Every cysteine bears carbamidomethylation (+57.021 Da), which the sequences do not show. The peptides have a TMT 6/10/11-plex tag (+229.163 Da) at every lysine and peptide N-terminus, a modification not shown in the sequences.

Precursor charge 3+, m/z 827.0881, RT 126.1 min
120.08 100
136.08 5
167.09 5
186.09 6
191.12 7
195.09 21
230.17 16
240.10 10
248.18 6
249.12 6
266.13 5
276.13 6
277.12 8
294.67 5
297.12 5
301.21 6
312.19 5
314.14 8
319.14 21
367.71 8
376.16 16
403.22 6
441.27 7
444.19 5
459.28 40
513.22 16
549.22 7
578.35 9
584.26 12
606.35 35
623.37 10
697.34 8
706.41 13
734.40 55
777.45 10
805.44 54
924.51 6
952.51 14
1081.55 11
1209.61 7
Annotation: 319.14 [y2], 376.16 [y3], 513.22 [y4], 584.26 [y5], 697.34 [y6], 301.21 [b1], 459.28 [b3], 606.35 [b4], 734.40 [b5], 805.44 [b6], 952.51 [b7], 1081.55 [b8], 1209.61 [b9], 441.27 [b3-H2O], 578.35 [a4], 706.41 [a5], 777.45 [a6], 924.51 [a7], 167.09 [internal HG-CO], 186.09 [internal GQ], 195.09 [internal HG], 249.12 [internal TF], 266.13 [internal AHG], 276.13 [internal FQ], 277.12 [internal FE], 120.08 [imm(F)], 136.08 [imm(Y)], 230.17 [whole tag]
Ranking:
1. AGTFQAFEQFGQQLLAHGHY (secure)
Formula: C112[13C]4H164N29[15N]O31 | Error: +5.7 ppm | Share of listed intensity explained: 86% | Bond coverage: 13 of 19 | Protein: Spectrin alpha chain, non-erythrocytic 1 (Sptan1, P16546) | Specificity: one end was not made by the enzyme | Residues the ladder does not order: G2-T3, F10-L14, H19-Y20

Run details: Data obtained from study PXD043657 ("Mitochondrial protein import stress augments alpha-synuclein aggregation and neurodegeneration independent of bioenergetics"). Species sampled: Mus musculus. Mouse model of Parkinson disease expressing A53T alpha-synuclein was compared with the same model carrying a mild mitochondrial protein import clogger (Ant1 mutant). Detergent-insoluble fractions of spinal cord were analysed by TMT proteomics to find co-aggregating mitochondrial proteins. Enzyme: trypsin. Mass spectrometer used: Orbitrap Fusion Lumos.